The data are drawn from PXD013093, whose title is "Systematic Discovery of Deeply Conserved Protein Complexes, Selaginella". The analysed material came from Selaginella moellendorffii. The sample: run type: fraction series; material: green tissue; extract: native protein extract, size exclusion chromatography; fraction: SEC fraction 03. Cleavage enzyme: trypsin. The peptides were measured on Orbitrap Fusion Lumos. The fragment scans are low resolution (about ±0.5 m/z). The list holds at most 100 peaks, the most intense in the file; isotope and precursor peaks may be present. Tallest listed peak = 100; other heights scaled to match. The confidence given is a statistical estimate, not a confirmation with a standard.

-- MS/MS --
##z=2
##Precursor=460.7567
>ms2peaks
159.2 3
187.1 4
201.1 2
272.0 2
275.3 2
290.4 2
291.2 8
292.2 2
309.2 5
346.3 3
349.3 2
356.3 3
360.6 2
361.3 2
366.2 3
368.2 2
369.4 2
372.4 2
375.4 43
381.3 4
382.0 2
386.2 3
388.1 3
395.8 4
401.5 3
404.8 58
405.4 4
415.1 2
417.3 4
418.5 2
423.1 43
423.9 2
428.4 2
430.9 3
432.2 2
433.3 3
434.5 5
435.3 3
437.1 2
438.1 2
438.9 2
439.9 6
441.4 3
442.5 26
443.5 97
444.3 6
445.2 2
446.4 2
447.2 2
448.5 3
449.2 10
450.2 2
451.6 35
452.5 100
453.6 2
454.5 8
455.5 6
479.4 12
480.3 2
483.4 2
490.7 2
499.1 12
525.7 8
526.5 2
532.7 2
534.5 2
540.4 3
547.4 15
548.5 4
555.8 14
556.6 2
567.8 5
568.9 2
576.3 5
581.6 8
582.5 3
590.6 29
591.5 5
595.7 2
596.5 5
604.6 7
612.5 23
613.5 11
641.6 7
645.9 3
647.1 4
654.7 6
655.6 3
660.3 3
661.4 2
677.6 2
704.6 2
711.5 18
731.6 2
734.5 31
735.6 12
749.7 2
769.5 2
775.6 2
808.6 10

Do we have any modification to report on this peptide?
No, nothing to report.

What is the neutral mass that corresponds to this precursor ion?
By the relation M = (m/z − 1.00728) × 2, M is 919.499 Da.

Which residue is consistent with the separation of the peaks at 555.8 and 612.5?
The separation is 56.7, consistent with glycine (G) at residue mass 57.0.

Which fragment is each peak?
- 442.5: y4
- 555.8: y5 +L
- 612.5: y6 +G
- 375.4: y7++ +H
- 309.2: b3 +GNH
- 366.2: b4 +G
- 479.4: b5 +L
- 576.3: b6 +P
- 291.2: b3-H2O
- 451.6: precursor-H2O++
- 480.3: b5 isotope
- 556.6: y5 isotope
- 613.5: y6 isotope

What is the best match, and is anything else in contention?
GNHGLPLGR [99%]

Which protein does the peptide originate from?
Peptidase C1A papain C-terminal domain-containing protein (SELMODRAFT_75571, D8QP35), residues 213 to 221; it is shared, with other genes numbering 4.